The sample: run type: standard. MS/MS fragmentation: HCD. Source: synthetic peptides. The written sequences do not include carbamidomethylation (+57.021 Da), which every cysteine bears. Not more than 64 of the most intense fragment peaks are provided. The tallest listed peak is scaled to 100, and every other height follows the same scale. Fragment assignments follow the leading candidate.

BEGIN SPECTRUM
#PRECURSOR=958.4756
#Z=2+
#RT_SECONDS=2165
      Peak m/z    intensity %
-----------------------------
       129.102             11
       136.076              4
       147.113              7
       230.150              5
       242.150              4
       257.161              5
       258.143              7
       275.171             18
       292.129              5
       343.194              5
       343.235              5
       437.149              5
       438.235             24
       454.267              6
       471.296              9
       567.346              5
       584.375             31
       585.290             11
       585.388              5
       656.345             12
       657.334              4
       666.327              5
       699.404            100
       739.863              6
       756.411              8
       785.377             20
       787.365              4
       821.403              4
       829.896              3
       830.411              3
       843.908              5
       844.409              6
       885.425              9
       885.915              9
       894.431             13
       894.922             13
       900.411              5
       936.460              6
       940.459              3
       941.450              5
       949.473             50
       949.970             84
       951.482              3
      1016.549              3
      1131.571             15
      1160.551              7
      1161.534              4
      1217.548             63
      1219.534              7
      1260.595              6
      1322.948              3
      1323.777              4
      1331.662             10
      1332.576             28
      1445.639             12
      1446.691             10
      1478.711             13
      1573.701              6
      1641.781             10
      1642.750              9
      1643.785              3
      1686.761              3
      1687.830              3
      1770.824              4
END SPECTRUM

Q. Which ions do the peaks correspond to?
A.
| m/z | ion |
|---|---|
| 129.102 | y1-H2O+ |
| 136.076 | imm(Y) |
| 147.113 | y1+ |
| 230.150 | b2+ |
| 242.150 | int LQ |
| 257.161 | y2-H2O+ |
| 258.143 | y2-NH3+ |
| 275.171 | y2+ |
| 292.129 | int YQ |
| 343.235 | b3+ |
| 438.235 | y3+ |
| 454.267 | b4-NH3+ |
| 471.296 | b4+ |
| 567.346 | b5-NH3+ |
| 584.375 | b5+ |
| 656.345 | y5+ |
| 657.334 | b12-H2O++ |
| 666.327 | b12++ |
| 699.404 | b6+ |
| 739.863 | b13++ |
| 785.377 | y6+ |
| 787.365 | y13++ |
| 821.403 | b14++ |
| 843.908 | y14++ |
| 844.409 | y14++ iso1 |
| 885.425 | b15++ |
| 885.915 | y15-NH3++ |
| 894.431 | y15++ |
| 900.411 | y7+ |
| 949.473 | prec-H2O++ |
| 949.970 | prec-NH3++ |
| 1016.549 | b9+ |
| 1131.571 | b10+ |
| 1217.548 | y10+ |
| 1260.595 | b11+ |
| 1331.662 | b12+ |
| 1332.576 | y11+ |
| 1445.639 | y12+ |
| 1478.711 | b13+ |
| 1573.701 | y13+ |
| 1641.781 | b14+ |
| 1770.824 | y15-NH3+ |

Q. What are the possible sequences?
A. KTLQIDGPYDEAFYQK
Probability correct: 99%